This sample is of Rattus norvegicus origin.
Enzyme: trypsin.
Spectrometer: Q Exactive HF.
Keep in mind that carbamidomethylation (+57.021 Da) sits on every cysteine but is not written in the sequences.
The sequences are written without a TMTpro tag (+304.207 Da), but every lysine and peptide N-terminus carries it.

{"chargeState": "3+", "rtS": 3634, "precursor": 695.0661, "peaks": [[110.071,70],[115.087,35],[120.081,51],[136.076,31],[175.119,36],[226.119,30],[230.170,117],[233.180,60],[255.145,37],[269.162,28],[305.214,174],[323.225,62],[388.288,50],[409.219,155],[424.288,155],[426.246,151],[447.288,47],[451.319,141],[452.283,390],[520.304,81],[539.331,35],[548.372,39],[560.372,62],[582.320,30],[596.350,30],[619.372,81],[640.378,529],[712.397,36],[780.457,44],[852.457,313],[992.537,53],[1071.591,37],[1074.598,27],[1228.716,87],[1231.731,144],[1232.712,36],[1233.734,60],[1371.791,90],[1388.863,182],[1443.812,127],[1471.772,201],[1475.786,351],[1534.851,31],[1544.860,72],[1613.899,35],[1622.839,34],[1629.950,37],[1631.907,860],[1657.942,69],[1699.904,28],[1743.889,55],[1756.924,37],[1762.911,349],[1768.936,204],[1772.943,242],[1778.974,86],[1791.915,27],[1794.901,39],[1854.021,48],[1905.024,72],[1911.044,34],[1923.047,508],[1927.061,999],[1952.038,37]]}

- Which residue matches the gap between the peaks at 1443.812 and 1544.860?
  Taking the difference yields 101.048, in agreement with threonine (T), residue mass 101.048.

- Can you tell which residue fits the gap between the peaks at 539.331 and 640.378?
  Difference 101.047, in line with threonine (T) (residue mass 101.048).

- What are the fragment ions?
  120.08	imm. F
136.08	imm. Y
175.12	y1
255.15	y2-NH3
305.21	whole tag
409.22	y4-NH3
424.29	a1
426.25	y4
452.28	b1
539.33	y5
640.38	y6
712.40	b3
780.46	internal PYSK
852.46	y8
992.54	internal PYSKPD
1231.73	b5
1371.79	y10
1443.81	b7
1534.85	y11
1544.86	b8
1613.90	y12-H2O
1629.95	a9
1631.91	y12
1657.94	b9

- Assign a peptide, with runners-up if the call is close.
  FPYSKPDTLPGPR (prob. 0.99)

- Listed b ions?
  b1, b3, b5, b7, b8 and b9.

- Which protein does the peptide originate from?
  Actin-binding LIM protein 2 (Ablim2, Q6KC51), residues 508 to 520.

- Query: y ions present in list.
  y1, y4, y5, y6, y8, y10, y11 and y12.